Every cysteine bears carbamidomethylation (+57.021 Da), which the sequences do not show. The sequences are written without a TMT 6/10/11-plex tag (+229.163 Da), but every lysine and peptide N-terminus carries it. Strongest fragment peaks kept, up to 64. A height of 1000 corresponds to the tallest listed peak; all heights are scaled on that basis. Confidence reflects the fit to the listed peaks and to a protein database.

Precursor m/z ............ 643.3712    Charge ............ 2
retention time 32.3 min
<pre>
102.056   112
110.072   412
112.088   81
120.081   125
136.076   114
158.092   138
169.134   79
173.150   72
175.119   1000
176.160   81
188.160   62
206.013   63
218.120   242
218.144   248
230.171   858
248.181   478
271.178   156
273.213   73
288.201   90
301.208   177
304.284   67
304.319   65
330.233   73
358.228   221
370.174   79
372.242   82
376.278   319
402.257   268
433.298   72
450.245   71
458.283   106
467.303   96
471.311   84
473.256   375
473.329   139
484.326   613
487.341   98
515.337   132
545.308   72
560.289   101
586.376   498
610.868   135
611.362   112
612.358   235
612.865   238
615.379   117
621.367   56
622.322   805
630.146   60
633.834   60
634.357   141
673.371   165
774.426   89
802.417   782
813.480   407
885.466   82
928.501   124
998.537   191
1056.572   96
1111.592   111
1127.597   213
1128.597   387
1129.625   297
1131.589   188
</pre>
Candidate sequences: {"QDSLEPVLR": "high, 99%"}
Precursor mass error: +2.9 ppm
Backbone bonds with an ion: 7 of 8
Organism: Rattus norvegicus
Observed mass: 1284.728 Da
Peak annotations:
<pre>
102.056   112 "immonium E"
110.072   412 "none"
112.088   81 "immonium R-NH3"
120.081   125 "none"
136.076   114 "none"
158.092   138 "y1-NH3"
169.134   79 "none"
173.150   72 "none"
175.119   1000 "y1"
176.160   81 "none"
188.160   62 "none"
206.013   63 "none"
218.120   242 "none"
218.144   248 "none"
230.171   858 "whole tag"
248.181   478 "none"
271.178   156 "y2-NH3"
273.213   73 "none"
288.201   90 "y2"
301.208   177 "none"
304.284   67 "none"
304.319   65 "none"
330.233   73 "a1"
358.228   221 "b1"
370.174   79 "none"
372.242   82 "none"
376.278   319 "none"
402.257   268 "none"
433.298   72 "none"
450.245   71 "none"
458.283   106 "none"
467.303   96 "y4-NH3"
471.311   84 "none"
473.256   375 "b2"
473.329   139 "none"
484.326   613 "y4"
487.341   98 "none"
515.337   132 "none"
545.308   72 "none"
560.289   101 "b3"
586.376   498 "none"
610.868   135 "none"
611.362   112 "none"
612.358   235 "none"
612.865   238 "none"
615.379   117 "none"
621.367   56 "none"
622.322   805 "none"
630.146   60 "none"
633.834   60 "none"
634.357   141 "p-H2O^2"
673.371   165 "b4"
774.426   89 "none"
802.417   782 "b5"
813.480   407 "y7"
885.466   82 "none"
928.501   124 "y8"
998.537   191 "b7"
1056.572   96 "none"
1111.592   111 "none"
1127.597   213 "none"
1128.597   387 "none"
1129.625   297 "none"
1131.589   188 "none"
</pre>

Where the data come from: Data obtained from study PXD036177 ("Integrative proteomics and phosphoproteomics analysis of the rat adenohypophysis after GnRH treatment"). Organism: Rattus norvegicus. The sample: material: adenohypophysis; multiplexed conditions: negative control and GnRH (gonadorelin) treated. Enzyme used for proteolysis: trypsin. Fragmentation was carried out by HCD, with Q Exactive HF as the instrument.